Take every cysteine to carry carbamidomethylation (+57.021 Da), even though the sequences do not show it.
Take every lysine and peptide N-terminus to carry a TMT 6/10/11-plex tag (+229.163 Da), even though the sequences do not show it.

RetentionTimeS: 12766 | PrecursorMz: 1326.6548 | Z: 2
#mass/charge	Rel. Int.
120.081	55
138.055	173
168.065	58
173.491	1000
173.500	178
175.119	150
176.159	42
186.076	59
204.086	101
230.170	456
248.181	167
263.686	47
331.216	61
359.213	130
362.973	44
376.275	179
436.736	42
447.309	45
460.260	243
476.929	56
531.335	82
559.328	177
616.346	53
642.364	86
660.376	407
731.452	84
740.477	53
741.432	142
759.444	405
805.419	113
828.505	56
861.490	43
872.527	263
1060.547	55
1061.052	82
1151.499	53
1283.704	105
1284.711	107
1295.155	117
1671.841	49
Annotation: 175.119 y1 +R | 359.213 b1 +E | 460.260 b2 +T | 559.328 b3 +V | 660.376 b4 +T | 759.444 b5 +V | 872.527 b6 +L | 805.419 y7-CH4SO | 642.364 b4-H2O | 741.432 b5-H2O | 331.216 a1 | 531.335 a3 | 731.452 a5 | 120.081 imm F | 230.170 tag ion
Assignment: ETVTVLPGASYFSSDESFAM[+15.9949]IR - 0.90
PTMs: oxidation on M20
Intensity explained: 49%
Bond coverage: 7 of 21
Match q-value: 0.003
Precursor neutral mass: 2651.295 Da
Residues the ladder does not order: P7-I21

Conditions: The sample was sourced from Sus scrofa domesticus. Experimental condition: strain: Large White; material: myocardial tissue. The enzyme used for digestion was trypsin. Data were collected with HCD fragmentation on Orbitrap Fusion.